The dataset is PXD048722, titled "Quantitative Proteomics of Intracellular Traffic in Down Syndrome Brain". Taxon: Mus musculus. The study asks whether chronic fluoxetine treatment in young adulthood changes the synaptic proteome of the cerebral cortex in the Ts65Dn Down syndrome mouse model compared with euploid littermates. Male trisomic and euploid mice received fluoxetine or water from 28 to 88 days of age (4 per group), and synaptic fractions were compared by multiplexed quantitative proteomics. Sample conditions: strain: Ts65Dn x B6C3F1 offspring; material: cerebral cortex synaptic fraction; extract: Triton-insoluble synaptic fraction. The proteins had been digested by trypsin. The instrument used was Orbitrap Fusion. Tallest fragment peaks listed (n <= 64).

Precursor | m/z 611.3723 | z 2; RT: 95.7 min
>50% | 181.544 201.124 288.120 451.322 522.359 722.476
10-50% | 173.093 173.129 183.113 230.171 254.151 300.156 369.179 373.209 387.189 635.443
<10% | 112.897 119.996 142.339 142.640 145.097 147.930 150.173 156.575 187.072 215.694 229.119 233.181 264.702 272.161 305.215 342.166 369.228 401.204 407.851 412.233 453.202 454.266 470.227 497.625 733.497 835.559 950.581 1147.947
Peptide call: VTADISLAK(tmtpro)
Estimated probability: 50%
Other candidates: VTADLSLAK(tmtpro) 50%
Observed mass: 1220.730 Da
Fragment ions (first sequence): 145.097 = int TA-CO, 173.093 = int TA, 173.129 = a2, 183.113 = b2-H2O, 187.072 = int AD, 201.124 = b2, 229.119 = int DI, 254.151 = b3-H2O, 272.161 = b3, 288.120 = int TAD, 300.156 = int ADI, 305.215 = tag ion, 369.179 = b4-H2O, 387.189 = b4, 401.204 = int TADI, 451.322 = y1, 522.359 = y2, 635.443 = y3, 722.476 = y4, 835.559 = y5, 950.581 = y6